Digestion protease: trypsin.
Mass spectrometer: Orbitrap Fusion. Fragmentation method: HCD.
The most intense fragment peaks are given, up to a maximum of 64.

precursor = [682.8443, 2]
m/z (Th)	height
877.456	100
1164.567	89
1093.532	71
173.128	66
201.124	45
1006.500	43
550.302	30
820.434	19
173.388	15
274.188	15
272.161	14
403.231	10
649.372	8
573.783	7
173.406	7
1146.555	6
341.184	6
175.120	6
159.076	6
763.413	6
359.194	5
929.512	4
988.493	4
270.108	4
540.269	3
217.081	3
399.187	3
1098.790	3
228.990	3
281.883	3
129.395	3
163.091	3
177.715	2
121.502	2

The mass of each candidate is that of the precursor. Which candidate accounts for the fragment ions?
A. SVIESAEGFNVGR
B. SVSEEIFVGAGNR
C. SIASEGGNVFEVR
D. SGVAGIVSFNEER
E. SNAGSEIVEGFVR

C fits best. Compare the matched b and y ions: 1 for A, 1 for B, 14 for C, 1 for D and 2 for E.

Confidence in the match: 99%
Peak labels: 175.120 y1, 274.188 y2, 403.231 y3, 550.302 y4, 649.372 y5, 763.413 y6, 820.434 y7, 877.456 y8, 1006.500 y9, 1093.532 y10, 1164.567 y11, 201.124 b2, 272.161 b3, 359.194 b4, 988.493 y9-H2O, 1146.555 y11-H2O, 573.783 y11-H2O++, 341.184 b4-H2O, 173.128 a2, 159.076 int. AS, 217.081 int. SE